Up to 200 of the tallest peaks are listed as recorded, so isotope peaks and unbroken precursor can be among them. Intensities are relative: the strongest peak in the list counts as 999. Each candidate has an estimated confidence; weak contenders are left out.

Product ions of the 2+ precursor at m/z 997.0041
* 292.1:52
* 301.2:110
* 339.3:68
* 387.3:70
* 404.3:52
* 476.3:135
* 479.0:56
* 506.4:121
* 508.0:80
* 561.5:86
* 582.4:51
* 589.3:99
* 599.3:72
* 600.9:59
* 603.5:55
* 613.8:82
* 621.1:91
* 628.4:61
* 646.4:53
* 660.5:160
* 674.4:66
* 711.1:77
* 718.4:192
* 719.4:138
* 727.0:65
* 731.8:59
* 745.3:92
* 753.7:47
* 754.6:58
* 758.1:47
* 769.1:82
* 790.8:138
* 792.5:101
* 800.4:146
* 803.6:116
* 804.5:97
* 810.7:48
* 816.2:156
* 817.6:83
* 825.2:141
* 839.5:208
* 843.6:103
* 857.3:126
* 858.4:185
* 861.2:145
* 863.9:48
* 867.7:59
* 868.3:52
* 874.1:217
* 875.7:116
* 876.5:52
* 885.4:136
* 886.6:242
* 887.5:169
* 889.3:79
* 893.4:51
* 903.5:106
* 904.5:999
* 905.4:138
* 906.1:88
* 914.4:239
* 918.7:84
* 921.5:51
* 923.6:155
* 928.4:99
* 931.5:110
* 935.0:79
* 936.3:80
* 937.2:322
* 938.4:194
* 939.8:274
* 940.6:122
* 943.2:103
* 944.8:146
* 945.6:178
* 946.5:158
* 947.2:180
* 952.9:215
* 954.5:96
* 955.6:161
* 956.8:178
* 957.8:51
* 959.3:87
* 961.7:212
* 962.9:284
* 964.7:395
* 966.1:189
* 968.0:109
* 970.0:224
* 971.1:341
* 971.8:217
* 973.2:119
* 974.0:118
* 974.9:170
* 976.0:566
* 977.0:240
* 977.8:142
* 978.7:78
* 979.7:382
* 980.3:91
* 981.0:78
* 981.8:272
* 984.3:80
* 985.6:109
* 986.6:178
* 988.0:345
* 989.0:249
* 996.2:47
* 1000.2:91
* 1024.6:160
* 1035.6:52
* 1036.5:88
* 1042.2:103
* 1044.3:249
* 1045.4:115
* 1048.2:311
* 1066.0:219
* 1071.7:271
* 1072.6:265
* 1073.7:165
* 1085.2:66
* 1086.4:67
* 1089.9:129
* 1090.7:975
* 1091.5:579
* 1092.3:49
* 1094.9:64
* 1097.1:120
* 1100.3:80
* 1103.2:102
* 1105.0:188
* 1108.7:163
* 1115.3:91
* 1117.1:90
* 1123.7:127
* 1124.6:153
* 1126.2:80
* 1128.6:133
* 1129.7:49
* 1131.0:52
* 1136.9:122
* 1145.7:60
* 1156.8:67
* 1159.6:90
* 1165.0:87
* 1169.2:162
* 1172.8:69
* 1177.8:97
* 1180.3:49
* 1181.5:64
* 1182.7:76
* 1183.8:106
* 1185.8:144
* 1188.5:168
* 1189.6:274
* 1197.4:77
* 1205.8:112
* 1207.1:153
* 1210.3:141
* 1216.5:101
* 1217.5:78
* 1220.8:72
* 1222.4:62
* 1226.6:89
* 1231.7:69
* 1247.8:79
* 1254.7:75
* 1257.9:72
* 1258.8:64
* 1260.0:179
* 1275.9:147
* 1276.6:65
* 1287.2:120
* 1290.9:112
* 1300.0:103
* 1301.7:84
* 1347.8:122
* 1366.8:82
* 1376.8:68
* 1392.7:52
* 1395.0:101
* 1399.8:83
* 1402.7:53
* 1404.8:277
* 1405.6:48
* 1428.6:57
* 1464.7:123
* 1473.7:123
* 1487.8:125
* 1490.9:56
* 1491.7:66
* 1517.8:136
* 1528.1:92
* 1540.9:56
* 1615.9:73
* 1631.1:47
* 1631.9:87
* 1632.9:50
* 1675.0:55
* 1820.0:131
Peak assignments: 904.5 is y8; 1090.7 is y9; 1091.5 is y9 isotope; 988.0 is precursor-H2O 2+; 1404.8 is y12; 1189.6 is y10; 1071.7 is b10-H2O; 886.6 is b9-NH3 or y8-H2O; 718.4 is y6; 816.2 is y14 2+; 1275.9 is b12; 905.4 is y8 isotope; 1517.8 is y13; 476.3 is b5; 903.5 is b9; 589.3 is b6; 1159.6 is b11-NH3; 561.5 is a6; 817.6 is y7; 1615.9 is b15-NH3; 1257.9 is b12-H2O; 603.5 is y5
Likeliest peptide: GGTFLLNTVWSVDELGER
ID confidence: 0.99
Runners-up: none
Backbone bonds with an ion: 9 of 17; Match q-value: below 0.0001; Protein: Pyruvate:ferredoxin oxidoreductase (nifJ, A0AAC9W427); Taxon: Eubacterium limosum; Measured neutral mass: 1991.994 Da; Order not fixed by the main ion series: G1-F4, N7-T8, E14-R18

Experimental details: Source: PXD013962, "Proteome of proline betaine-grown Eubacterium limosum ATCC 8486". Sampled organism(s): Eubacterium limosum. Sample details: strain: ATCC 8486; material: cells; medium: defined medium with 50 mM proline betaine; treatment: growth substrate proline betaine. Cleavage enzyme: trypsin. Acquisition instrument: Orbitrap Fusion. MS2 resolution: low (0.5 m/z tolerance).